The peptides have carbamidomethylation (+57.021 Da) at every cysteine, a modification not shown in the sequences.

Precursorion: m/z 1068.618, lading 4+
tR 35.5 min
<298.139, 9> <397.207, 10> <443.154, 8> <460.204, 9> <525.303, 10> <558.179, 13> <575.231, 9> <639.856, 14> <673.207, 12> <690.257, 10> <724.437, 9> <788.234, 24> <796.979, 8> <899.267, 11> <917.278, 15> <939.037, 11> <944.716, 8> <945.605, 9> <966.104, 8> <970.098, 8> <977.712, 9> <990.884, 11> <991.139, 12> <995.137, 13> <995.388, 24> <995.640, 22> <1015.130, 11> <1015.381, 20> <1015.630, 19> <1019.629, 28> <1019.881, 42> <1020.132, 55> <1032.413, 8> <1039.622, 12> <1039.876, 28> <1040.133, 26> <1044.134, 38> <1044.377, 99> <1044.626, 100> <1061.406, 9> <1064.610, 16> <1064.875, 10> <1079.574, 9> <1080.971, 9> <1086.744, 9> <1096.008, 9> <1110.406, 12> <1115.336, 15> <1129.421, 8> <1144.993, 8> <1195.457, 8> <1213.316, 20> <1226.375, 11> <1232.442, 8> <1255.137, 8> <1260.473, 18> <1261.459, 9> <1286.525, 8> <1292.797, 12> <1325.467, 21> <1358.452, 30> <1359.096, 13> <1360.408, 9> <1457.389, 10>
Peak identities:
* 443.15 = y3 +S(+79.97)EK
* 558.18 = y4 +D
* 673.21 = y5 +D
* 788.23 = y6 +D
* 917.28 = y7 +E
* 1213.32 = y9 +S(+79.97)E
* 1457.39 = y11 +DE
* 724.44 = b7
* 639.86 = b12^2
* 1144.99 = b20^2
* 939.04 = b24^3
* 460.20 = y4-H3PO4
* 575.23 = y5-H3PO4
* 690.26 = y6-H3PO4
* 899.27 = y7-H2O
* 1115.34 = y9-H3PO4
* 1096.01 = b20-H3PO4^2
* 1044.13 = prec-H3PO4^4
* 298.14 = int(PAE)
* 397.21 = int(PAEV)
* 525.30 = int(PAEVK)
* 1044.38 = prec-H3PO4^4 M+1
* 1044.63 = prec-H3PO4^4 M+2
Candidate: AKPAEVKPAEEKPES(+79.97)DEEDES(+79.97)DDEDES(+79.97)EEDDDS(+79.97)EK (prob. 75%)
Measured neutral mass: 4270.443 Da

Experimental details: In terms of species, the sample is from Arabidopsis thaliana. Conditions of this sample: strain: Col-0; genotype: wild type; material: root; treatment: abscisic acid (ABA); dose: 50 µM; time: 0 min; extract: phosphopeptide enrichment (HAMMOC). The protease here was trypsin. The peptide ions were fragmented by HCD; the mass spectrometer was Q Exactive.